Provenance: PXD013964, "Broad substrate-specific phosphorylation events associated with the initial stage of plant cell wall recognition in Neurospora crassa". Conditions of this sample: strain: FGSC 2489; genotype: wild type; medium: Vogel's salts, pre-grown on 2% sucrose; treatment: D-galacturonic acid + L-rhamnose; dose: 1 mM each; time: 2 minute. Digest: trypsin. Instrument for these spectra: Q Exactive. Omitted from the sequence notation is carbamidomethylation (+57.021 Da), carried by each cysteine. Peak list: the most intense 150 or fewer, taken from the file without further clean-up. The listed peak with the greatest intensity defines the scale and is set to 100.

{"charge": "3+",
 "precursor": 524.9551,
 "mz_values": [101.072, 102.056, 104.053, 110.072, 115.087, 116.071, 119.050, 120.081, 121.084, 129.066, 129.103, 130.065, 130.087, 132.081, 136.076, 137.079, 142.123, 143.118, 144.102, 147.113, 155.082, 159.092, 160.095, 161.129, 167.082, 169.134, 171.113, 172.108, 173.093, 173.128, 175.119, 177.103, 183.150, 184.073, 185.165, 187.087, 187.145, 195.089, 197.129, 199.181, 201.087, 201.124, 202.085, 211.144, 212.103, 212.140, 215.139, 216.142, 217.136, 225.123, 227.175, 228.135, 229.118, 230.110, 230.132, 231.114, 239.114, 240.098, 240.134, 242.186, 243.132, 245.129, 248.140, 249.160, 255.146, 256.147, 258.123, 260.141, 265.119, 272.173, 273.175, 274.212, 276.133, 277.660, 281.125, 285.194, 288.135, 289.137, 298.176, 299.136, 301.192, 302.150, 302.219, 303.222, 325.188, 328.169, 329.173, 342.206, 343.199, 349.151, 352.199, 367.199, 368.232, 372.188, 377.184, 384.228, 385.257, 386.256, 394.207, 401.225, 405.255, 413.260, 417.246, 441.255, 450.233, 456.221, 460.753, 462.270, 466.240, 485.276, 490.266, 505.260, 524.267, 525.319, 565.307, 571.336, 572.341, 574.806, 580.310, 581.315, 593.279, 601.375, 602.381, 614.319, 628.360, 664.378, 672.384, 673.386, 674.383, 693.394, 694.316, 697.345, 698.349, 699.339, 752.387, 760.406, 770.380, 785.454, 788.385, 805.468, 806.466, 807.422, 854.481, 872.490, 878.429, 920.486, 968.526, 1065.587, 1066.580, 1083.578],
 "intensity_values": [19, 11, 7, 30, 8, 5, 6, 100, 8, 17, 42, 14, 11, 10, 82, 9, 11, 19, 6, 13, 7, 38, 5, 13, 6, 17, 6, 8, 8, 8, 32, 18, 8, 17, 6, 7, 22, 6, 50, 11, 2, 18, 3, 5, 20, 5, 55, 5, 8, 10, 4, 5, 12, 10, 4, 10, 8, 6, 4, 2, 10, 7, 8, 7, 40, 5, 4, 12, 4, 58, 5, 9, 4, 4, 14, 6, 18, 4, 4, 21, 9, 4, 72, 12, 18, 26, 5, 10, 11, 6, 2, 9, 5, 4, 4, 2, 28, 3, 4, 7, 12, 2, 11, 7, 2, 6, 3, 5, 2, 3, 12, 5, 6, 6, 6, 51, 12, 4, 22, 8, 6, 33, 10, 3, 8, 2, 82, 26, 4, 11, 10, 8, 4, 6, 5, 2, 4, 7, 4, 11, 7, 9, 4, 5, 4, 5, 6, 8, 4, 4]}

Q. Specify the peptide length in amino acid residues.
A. 13 residues long.

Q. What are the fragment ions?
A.
* 175.119 = y(1) +R
* 272.173 = y(2) +P
* 385.257 = y(3) +I
* 571.336 = y(4) +W
* 672.384 = y(5) +T
* 872.490 = y(7) +SL
* 215.139 = b(2) +LT
* 343.199 = b(3) +Q
* 490.266 = b(4) +F
* 255.146 = y(2)-NH3
* 368.232 = y(3)-NH3
* 277.660 = y(4)-NH3++
* 384.228 = y(6)-H2O++
* 854.481 = y(7)-H2O
* 968.526 = y(8)-H2O
* 1065.587 = y(9)-H2O
* 197.129 = b(2)-H2O
* 325.188 = b(3)-H2O
* 770.380 = b(7)-H2O
* 187.145 = a(2)
* 462.270 = a(4)
* 281.125 = int. PNS-H2O
* 299.136 = int. PNS
* 377.184 = int. TQF
* 101.072 = imm. Q
* 120.081 = imm. F
* 159.092 = imm. W
* 121.084 = imm. F isotope
* 160.095 = imm. W isotope
* 216.142 = b(2) isotope
* 256.147 = y(2)-NH3 isotope
* 273.175 = y(2) isotope
* 572.341 = y(4) isotope
* 673.386 = y(5) isotope
* 674.383 = y(5) 2nd isotope

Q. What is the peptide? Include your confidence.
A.
1) LTQFPNSLTWIPR	0.99

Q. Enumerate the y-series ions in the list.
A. y1, y2, y3, y4, y5 and y7.